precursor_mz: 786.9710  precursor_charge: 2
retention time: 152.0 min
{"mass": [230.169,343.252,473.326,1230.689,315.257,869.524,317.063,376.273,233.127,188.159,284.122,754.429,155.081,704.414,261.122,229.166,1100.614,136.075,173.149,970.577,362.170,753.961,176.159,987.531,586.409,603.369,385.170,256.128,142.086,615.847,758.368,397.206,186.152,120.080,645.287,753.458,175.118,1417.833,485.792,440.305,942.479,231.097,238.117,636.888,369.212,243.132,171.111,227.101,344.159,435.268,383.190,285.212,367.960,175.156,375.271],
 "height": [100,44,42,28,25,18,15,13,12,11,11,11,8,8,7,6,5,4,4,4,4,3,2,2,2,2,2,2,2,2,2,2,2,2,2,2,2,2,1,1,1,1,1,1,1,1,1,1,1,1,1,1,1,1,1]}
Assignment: (+229.16)-IPYTPGEIPK(+229.16)
Assignment confidence: near certain
Modified residues: a TMT 6/10/11-plex tag on the N-terminus and a TMT 6/10/11-plex tag on K10
Calculated monoisotopic mass: 1571.9329 Da
Error: -3.4 ppm
Intensity explained: 82%
Measured neutral mass: 1571.927 Da
Residues the ladder does not order: P5-E7
What each peak is: 376.27 is y1 +K(+229.16); 473.33 is y2 +P; 586.41 is y3 +I; 869.52 is y6 +PGE; 435.27 is y6++; 970.58 is y7 +T; 485.79 is y7++; 1230.69 is y9 +PY; 615.85 is y9++; 343.25 is b1 +(+229.16)-I; 440.31 is b2 +P; 603.37 is b3 +Y; 704.41 is b4 +T; 987.53 is b7 +PGE; 1100.61 is b8 +I; 315.26 is a1; 155.08 is int(PG); 233.13 is int(PY-CO); 238.12 is int(TPG-H2O); 243.13 is int(EI); 256.13 is int(TPG); 261.12 is int(PY); 284.12 is int(PGE); 344.16 is int(PYT-H2O); 362.17 is int(PYT); 385.17 is int(TPGE); 397.21 is int(PGEI); 645.29 is int(PYTPGE); 136.08 is immonium Y; 230.17 is intact tag

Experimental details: The study's record names Mus musculus and Rattus norvegicus. Enzyme: trypsin. Data were collected on Q Exactive HF.